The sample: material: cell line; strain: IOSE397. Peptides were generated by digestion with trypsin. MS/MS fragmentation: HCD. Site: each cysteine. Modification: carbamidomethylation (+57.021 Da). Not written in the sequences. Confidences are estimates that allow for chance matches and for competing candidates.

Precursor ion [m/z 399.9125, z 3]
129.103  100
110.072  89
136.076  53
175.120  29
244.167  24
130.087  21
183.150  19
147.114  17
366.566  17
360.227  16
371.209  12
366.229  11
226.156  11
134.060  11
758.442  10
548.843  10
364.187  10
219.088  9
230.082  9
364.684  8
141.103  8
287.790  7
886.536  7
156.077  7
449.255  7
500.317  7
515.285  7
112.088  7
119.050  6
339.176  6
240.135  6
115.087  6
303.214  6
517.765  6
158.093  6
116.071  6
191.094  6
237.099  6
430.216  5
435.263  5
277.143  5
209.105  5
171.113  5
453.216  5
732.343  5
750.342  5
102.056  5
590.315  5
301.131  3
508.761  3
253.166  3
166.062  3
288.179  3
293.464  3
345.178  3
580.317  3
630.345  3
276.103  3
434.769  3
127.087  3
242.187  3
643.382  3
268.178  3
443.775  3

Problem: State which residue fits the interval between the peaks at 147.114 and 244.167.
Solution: Gap 97.053: proline (P), residue mass 97.053.

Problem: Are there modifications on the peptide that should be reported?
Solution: None to report.

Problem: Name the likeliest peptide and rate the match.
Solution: TPIKKEEKPK (prob. 0.99)

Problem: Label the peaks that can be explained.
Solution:
mz,ion
102.056,imm(E)
129.103,y1-18
130.087,y1-17
147.114,y1
171.113,a2
226.156,y2-18
244.167,y2
366.229,y9^3
371.209,y6-17^2
434.769,y7-18^2
435.263,y7-17^2
443.775,y7^2
500.317,y8^2
548.843,y9^2
630.345,y5
758.442,y6
886.536,y7